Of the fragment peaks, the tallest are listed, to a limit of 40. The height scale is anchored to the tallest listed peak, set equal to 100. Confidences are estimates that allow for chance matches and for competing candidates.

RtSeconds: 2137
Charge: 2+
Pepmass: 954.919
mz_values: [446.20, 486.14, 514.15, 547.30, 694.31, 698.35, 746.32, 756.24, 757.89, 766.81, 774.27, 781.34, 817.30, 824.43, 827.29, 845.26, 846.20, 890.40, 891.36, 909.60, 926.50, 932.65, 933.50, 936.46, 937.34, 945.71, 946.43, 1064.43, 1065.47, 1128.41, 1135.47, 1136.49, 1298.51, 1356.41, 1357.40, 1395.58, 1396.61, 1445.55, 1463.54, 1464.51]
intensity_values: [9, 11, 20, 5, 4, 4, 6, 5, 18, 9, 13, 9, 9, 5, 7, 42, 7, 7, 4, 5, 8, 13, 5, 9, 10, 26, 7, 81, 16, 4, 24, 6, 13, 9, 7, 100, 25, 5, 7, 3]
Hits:
1) TC[Carbamidomethyl]DHPYAPWSFTPSSR: very strong
Mods: carbamidomethylation on C2; Chemical formula: C85H117N23O26S; Calculated monoisotopic mass: 1907.8261 Da; Intensity explained: 85%; Bonds covered: 9 of 15; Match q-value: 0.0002; Neutral mass: 1907.823 Da; Residues whose order the peaks leave open: T1-D3, P8-W9, P13-R16
Labelled peaks: 446.20 = y4 | 486.14 = a4 | 514.15 = b4 | 547.30 = y5 | 694.31 = y6 | 698.35 = y12^2 | 746.32 = a6 | 756.24 = b6-H2O | 757.89 = y13-H2O^2 | 766.81 = y13^2 | 774.27 = b6 | 781.34 = y7 | 817.30 = a7 | 827.29 = b7-H2O | 845.26 = b7 | 846.20 = b7 13C | 945.71 = precursor-H2O^2 | 1064.43 = y9 | 1065.47 = y9 13C | 1128.41 = b9 | 1135.47 = y10 | 1136.49 = y10 13C | 1298.51 = y11 | 1395.58 = y12 | 1396.61 = y12 13C | 1445.55 = b12-H2O | 1463.54 = b12 | 1464.51 = b12 13C

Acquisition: Conditions of this sample: run type: standard; material: synthetic tryptic peptide pool. MS instrument: Orbitrap Fusion ETD | fragmentation: CID. Fragment tolerance: 0.5 m/z. Source: synthetic peptides.